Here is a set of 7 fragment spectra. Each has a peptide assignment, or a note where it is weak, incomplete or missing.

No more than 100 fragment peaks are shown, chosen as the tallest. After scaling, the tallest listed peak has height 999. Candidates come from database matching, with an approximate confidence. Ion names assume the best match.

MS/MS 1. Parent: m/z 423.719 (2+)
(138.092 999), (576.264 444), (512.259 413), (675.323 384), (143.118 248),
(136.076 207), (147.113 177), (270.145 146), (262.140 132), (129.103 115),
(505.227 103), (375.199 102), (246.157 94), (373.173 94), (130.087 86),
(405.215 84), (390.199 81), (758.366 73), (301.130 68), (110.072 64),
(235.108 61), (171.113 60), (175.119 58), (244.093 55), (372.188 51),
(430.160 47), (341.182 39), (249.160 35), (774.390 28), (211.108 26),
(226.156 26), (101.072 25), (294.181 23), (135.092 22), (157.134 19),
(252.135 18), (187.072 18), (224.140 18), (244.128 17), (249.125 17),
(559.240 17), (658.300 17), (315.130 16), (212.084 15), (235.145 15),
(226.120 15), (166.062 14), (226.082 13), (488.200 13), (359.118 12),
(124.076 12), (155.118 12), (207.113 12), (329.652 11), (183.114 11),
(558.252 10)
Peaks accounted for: 175.119 y1 +R; 246.157 y2 +A; 375.199 y3 +E; 512.259 y4 +H; 675.323 y5 +Y; 774.390 y6 +V; 171.113 b2 +AV; 658.300 y5-NH3; 329.652 y5-NH3^2+; 143.118 a2; 110.072 H immonium; 136.076 Y immonium
First choice: AVYHEAR as its M+1 isotope
Conf.: firm, 99%
Modifications: none
Monoisotopic mass: 844.4192 Da
Observed mass: 845.423 Da (M+1 peak)

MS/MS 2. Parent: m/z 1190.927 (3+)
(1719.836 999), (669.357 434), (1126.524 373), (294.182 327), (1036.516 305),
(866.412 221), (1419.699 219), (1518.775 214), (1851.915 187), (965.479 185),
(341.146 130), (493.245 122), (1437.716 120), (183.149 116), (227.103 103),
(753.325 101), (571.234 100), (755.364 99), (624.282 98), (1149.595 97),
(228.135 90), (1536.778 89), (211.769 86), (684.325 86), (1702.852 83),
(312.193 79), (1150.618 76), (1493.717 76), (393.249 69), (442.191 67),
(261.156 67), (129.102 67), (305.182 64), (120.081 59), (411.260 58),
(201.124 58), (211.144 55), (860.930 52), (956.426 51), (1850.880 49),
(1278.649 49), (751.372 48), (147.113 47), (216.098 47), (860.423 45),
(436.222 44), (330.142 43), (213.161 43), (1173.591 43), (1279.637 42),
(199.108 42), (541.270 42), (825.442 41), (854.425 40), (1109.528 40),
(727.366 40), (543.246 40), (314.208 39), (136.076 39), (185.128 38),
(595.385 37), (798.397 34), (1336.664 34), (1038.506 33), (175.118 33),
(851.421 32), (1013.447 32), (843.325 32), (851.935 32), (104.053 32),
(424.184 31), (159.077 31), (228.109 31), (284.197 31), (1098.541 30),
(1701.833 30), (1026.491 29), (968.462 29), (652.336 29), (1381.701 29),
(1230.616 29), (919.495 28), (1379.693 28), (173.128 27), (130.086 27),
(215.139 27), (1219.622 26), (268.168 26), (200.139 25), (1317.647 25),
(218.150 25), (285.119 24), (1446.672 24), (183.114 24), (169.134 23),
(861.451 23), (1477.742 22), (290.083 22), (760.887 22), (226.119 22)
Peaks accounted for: 147.113 y1 +K; 218.150 y2 +A; 305.182 y3 +S; 436.222 y4 +M; 493.245 y5 +G; 624.282 y6 +M; 753.325 y7 +E; 866.412 y8 +L; 965.479 y9 +V; 1036.516 y10 +A; 1149.595 y11 +I; 1278.649 y12 +E; 1379.693 y13 +T; 1493.717 y14 +N; 1719.836 y16 +PE; 860.423 y16^2+; 1850.880 y17 +M; 159.077 b2 +TG; 216.098 b3 +G; 330.142 b4 +N; 843.325 b8; 956.426 b9 +I; 1013.447 b10 +G; 1126.524 b11 +L; 1336.664 b13 +PL; 1437.716 b14 +T; 1536.778 b15 +V; 825.442 b16^2+ +L; 1851.915 b18 +AM; 129.102 y1-H2O; 130.086 y1-NH3; 200.139 y2-H2O; 201.124 y2-NH3; 1701.833 y16-H2O; 851.421 y16-H2O^2+; 1109.528 y21-NH3^2+; 1419.699 b14-H2O; 1518.775 b15-H2O; 1098.541 a11; 183.149 int LP-CO; 185.128 int LA; 199.108 int PE-CO; 211.144 int LP; 213.161 int VL; 215.139 int LT; 227.103 int PE; 268.168 int GLP; 284.197 int IGL; 294.182 int PLT-H2O; 312.193 int PLT; 314.208 int LTV; 341.146 int PEN; 411.260 int PLTV; 442.191 int PENT; 571.234 int PENTE; 595.385 int PLTVLA; 684.325 int PENTEI; 104.053 M immonium; 120.081 F immonium; 860.930 y16^2+ isotope
First choice: TGGNFNN[Deamidated]HIGLPLTVLAMPENTEIAVLEMGMSAK
Conf.: tentative, 50%
Lower-ranked matches: TGGNFN[Deamidated]NHIGLPLTVLAMPENTEIAVLEMGMSAK - tentative, 45%
Observed mass: 3569.759 Da

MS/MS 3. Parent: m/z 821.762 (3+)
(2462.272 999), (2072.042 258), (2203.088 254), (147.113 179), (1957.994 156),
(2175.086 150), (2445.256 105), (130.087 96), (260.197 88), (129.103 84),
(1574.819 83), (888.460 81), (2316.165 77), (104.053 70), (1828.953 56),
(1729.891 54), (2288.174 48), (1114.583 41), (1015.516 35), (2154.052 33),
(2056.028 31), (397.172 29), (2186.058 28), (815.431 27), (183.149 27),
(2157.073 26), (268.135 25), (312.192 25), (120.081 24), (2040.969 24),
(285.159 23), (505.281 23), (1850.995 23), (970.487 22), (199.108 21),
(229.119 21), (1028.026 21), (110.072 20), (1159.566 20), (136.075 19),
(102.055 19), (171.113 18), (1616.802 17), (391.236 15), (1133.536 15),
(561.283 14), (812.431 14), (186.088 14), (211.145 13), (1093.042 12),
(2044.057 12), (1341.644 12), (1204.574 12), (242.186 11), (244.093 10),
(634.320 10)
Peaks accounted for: 147.113 y1 +K; 260.197 y2 +I; 391.236 y3 +M; 505.281 y4 +N; 634.320 y5 +E; 1574.819 y13; 561.283 b4; 888.460 b7 +VID; 1616.802 b13; 1729.891 b14 +I; 1828.953 b15 +V; 1957.994 b16 +E; 2072.042 b17 +N; 2203.088 b18 +M; 2316.165 b19 +I; 129.103 y1-H2O; 130.087 y1-NH3; 242.186 y2-H2O; 1114.583 y9-NH3; 970.487 b16-H2O^2+; 2186.058 b18-NH3; 1093.042 b18-H2O^2+; 2044.057 a17; 2175.086 a18; 2288.174 a19; 815.431 p-H2O^3+; 2462.272 p; 229.119 int EV; 244.093 int EN; 102.055 E immonium; 104.053 M immonium; 120.081 F immonium
First choice: QRFEVIDSENLREIVENMIK as its M+1 isotope
Conf.: good, 90%
Modifications: none
Monoisotopic mass: 2461.2635 Da
Observed mass: 2462.264 Da (M+1 peak)

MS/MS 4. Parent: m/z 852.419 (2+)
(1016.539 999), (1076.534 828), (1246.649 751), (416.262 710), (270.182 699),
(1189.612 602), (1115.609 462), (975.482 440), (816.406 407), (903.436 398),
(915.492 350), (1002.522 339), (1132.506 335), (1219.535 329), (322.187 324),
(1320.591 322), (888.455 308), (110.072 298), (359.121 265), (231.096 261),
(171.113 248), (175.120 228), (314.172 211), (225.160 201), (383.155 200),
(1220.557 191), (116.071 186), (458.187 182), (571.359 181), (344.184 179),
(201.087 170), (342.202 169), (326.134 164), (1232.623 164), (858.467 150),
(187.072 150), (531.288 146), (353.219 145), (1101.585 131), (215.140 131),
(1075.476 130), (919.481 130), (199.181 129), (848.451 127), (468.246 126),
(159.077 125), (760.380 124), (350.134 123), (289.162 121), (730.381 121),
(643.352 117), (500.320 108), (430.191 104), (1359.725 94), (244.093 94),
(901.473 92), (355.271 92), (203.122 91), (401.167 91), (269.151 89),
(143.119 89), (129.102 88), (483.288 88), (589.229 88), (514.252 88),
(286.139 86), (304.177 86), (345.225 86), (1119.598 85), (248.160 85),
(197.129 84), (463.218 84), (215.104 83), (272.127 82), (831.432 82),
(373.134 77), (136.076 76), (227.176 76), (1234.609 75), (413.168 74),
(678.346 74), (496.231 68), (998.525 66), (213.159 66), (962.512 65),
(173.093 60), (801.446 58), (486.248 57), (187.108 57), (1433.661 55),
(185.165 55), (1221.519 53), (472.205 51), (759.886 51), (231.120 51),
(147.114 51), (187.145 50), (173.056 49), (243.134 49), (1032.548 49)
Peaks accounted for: 500.320 y4; 571.359 y5 +A; 801.446 y7 +TE; 858.467 y8 +G; 915.492 y9 +G; 1016.539 y10 +T; 1115.609 y11 +V; 1246.649 y12 +M; 173.056 b2 +GD; 244.093 b3 +A; 359.121 b4 +D; 458.187 b5 +V; 589.229 b6 +M; 483.288 y4-NH3; 998.525 y10-H2O; 430.191 a5; 286.139 int ADV; 401.167 int DADV
First choice: GDADVMVTGGTEAPLTR[Methyl]
Conf.: speculative, 20%
Lower-ranked matches: GDADVMVTGGTE[Methyl]APLTR - speculative, 5%
Observed mass: 1702.823 Da

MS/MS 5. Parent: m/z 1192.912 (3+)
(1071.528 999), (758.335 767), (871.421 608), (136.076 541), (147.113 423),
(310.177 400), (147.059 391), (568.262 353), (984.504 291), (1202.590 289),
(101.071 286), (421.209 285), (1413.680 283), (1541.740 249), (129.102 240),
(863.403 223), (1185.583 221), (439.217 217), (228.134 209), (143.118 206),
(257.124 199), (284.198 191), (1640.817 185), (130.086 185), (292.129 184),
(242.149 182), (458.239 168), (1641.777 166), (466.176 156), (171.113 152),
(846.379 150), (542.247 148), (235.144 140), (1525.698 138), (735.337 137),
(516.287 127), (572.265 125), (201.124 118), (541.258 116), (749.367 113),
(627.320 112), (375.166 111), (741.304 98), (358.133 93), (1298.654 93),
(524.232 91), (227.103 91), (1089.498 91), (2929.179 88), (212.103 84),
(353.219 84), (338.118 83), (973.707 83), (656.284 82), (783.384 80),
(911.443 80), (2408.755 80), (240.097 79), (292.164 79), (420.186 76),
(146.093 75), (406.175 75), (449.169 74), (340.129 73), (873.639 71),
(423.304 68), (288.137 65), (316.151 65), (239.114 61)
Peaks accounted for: 147.113 y1 +K; 310.177 y2 +Y; 439.217 y3 +E; 568.262 y4 +E; 758.335 y5 +W[+3.9949]; 871.421 y6 +L; 984.504 y7 +L; 1071.528 y8 +S; 1298.654 y10 +NL; 1413.680 y11 +D; 1541.740 y12 +Q; 1640.817 y13 +V; 171.113 b2 +GI; 284.198 b3 +L; 458.239 b4 +C[+71.0371]; 749.367 b6 +YQ; 863.403 b7 +N; 1089.498 b9 +PE; 1202.590 b10 +I; 129.102 y1-H2O; 130.086 y1-NH3; 292.164 y2-H2O; 421.209 y3-H2O; 741.304 y5-NH3; 846.379 b7-NH3; 1185.583 b10-NH3; 143.118 a2; 201.124 int IS; 212.103 int NP; 227.103 int PE; 228.134 int VQ; 242.149 int IQ; 257.124 int QQ; 288.137 int LC[+71.0371]; 292.129 int YQ; 316.151 int ISD; 338.118 int C[+71.0371]Y; 358.133 int QDN; 406.175 int YQN; 420.186 int QQY; 449.169 int W[+3.9949]EE; 466.176 int C[+71.0371]YQ; 542.247 int PEISD; 101.071 Q immonium; 136.076 Y immonium
First choice: GILC[+71.0371]YQNPEISDIQQYVQDNLSLLW[+3.9949]EEYK
Conf.: tentative, 40%
Observed mass: 3575.714 Da

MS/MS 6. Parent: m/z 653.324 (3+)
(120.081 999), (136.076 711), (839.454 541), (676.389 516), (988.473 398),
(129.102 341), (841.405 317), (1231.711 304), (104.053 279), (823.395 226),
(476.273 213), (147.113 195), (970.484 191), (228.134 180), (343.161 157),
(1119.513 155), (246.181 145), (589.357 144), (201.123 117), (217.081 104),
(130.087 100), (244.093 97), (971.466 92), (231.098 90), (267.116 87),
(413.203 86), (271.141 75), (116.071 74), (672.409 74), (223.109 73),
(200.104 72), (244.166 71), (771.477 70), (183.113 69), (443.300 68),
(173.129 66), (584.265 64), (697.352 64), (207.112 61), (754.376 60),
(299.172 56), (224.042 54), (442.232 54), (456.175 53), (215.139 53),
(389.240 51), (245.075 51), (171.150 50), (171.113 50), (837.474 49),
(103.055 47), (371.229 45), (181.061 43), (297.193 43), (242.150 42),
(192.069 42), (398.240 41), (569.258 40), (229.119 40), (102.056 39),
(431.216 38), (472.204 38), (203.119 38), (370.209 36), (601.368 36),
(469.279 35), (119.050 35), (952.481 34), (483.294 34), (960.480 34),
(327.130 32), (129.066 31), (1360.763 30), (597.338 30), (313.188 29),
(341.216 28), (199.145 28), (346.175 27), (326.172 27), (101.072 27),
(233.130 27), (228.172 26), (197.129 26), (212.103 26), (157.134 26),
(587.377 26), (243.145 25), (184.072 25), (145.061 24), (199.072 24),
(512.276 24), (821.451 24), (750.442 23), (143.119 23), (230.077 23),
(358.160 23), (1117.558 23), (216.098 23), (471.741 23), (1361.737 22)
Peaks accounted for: 147.113 y1 +K; 246.181 y2 +V; 389.240 y3 +E[Methyl]; 476.273 y4 +S; 589.357 y5 +L; 676.389 y6 +S; 839.454 y7 +Y; 970.484 y8 +M; 1117.558 y9 +F; 584.265 b5; 697.352 b6 +L; 754.376 b7 +G; 841.405 b8 +S; 988.473 b9 +F; 1119.513 b10 +M; 129.102 y1-H2O; 130.087 y1-NH3; 228.172 y2-H2O; 371.229 y3-H2O; 952.481 y8-H2O; 823.395 b8-H2O; 960.480 a9; 143.119 int LG-CO; 145.061 int GS; 171.113 int LG; 173.129 int SL-CO; 183.113 int SL-H2O; 201.123 int SL; 212.103 int PN; 217.081 int DE-CO; 230.077 int ND; 231.098 int SE[Methyl]; 245.075 int DE; 327.130 int PND; 358.160 int DEL; 431.216 int SLSE[Methyl]; 456.175 int PNDE; 472.204 int NDEL; 569.258 int PNDEL; 102.056 E immonium; 104.053 M immonium; 120.081 F immonium; 136.076 Y immonium
First choice: KPNDELGSFMYSLSE[Methyl]VK
Conf.: good, 90%
Modifications: methylation on E15
Monoisotopic mass: 1956.9503 Da
Observed mass: 1956.950 Da

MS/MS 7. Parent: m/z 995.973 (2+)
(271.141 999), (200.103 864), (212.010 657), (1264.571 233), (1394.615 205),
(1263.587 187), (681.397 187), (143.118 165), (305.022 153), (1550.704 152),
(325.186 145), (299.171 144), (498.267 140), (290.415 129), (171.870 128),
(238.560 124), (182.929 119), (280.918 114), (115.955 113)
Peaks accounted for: 1394.615 y13; 1550.704 y15 +GV; 200.103 b2 +AQ; 271.141 b3 +A; 498.267 b6 +VAG; 299.171 int QAV
First choice: AQAVAGVMGGAESEVQE[Methyl]DTK
Conf.: speculative, 10%
Lower-ranked matches: AQAVAGVMGGAESE[Methyl]VQEDTK - speculative, 10%; AQAVAGVMGGAE[Methyl]SEVQEDTK - speculative, 10%; AQAVAGVMGGAESEVQED[Methyl]TK - speculative, 5%
Observed mass: 1989.931 Da

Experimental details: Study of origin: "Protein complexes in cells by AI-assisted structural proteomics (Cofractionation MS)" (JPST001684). The origin of the sample is Bacillus subtilis subsp. subtilis str. 168. Proteolysis: trypsin. Measured on Q Exactive.